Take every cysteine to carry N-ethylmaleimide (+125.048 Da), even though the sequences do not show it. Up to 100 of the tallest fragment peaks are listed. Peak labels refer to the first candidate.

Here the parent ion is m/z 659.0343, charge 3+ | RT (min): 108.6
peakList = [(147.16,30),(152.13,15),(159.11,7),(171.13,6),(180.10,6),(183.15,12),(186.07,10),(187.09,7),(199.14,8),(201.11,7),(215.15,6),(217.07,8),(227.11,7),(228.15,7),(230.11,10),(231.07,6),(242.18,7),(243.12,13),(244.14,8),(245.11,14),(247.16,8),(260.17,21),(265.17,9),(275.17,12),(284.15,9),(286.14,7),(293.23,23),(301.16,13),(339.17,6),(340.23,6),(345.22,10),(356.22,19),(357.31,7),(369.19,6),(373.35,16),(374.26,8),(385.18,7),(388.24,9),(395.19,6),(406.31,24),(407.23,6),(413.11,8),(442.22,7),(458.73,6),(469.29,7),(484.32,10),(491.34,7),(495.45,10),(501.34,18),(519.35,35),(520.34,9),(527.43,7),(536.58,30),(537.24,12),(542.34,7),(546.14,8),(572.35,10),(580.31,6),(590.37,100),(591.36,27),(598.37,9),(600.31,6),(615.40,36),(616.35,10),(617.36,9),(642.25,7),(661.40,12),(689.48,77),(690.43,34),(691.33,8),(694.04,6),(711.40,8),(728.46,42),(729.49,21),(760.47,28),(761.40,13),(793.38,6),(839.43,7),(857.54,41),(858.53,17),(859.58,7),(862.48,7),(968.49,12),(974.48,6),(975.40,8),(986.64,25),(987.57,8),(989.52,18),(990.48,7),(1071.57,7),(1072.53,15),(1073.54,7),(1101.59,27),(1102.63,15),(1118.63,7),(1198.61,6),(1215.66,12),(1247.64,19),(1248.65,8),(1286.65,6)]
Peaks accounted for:
m/z 147.16: y1 +K
m/z 260.17: y2 +L
m/z 373.35: y3 +L
m/z 501.34: y4 +Q
m/z 615.40: y5 +N
m/z 728.46: y6 +L
m/z 857.54: y7 +E
m/z 986.64: y8 +E
m/z 1101.59: y9 +D
m/z 1215.66: y10 +N
m/z 1286.65: y11 +A
m/z 180.10: b1 +(+42.01)-H
m/z 293.23: b2 +I
m/z 406.31: b3 +L
m/z 519.35: b4 +L
m/z 590.37: b5 +A
m/z 689.48: b6 +V
m/z 345.22: b6^2
m/z 760.47: b7 +A
m/z 989.52: b9 +ND
m/z 495.45: b9^2
m/z 1118.63: b10 +E
m/z 1247.64: b11 +E
m/z 242.18: y2-H2O
m/z 484.32: y4-NH3
m/z 598.37: y5-NH3
m/z 839.43: y7-H2O
m/z 542.34: y9-H2O^2
m/z 1198.61: y10-NH3
m/z 275.17: b2-H2O
m/z 388.24: b3-H2O
m/z 572.35: b5-H2O
m/z 152.13: a1
m/z 265.17: a2
m/z 491.34: a4
m/z 407.23: b3 M+1
m/z 520.34: b4 M+1
m/z 591.36: b5 M+1
m/z 616.35: y5 M+1
m/z 690.43: b6 M+1
m/z 729.49: y6 M+1
m/z 761.40: b7 M+1
m/z 987.57: y8 M+1
m/z 990.48: b9 M+1
m/z 1102.63: y9 M+1
m/z 1248.65: b11 M+1
Putative peptide: (+42.01)-HILLAVANDEELNQLLK, 80%
Observed mass: 1974.081 Da

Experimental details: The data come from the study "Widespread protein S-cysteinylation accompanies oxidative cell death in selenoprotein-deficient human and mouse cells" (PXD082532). The study covers Homo sapiens and Mus musculus. The study asks whether disrupting selenocysteine metabolism upstream of GPX4 drives oxidative cell death, measuring protein S-cysteinylation. PSTK-knockout human HT-1080 cells and Txnrd1-knockout mouse Pfa1 cells were treated with or without buthionine sulfoximine to deplete glutathione, in the presence of liproxstatin-1, and cysteinylated, NEM-capped and unmodified cysteines were quantified in the same run. The sample: extract: in-gel tryptic digest. Proteins were cut into peptides with trypsin. Mass spectrometer: Orbitrap Fusion Lumos. Fragmentation method: HCD. Fragment masses are of low resolution, good to about 0.5 m/z.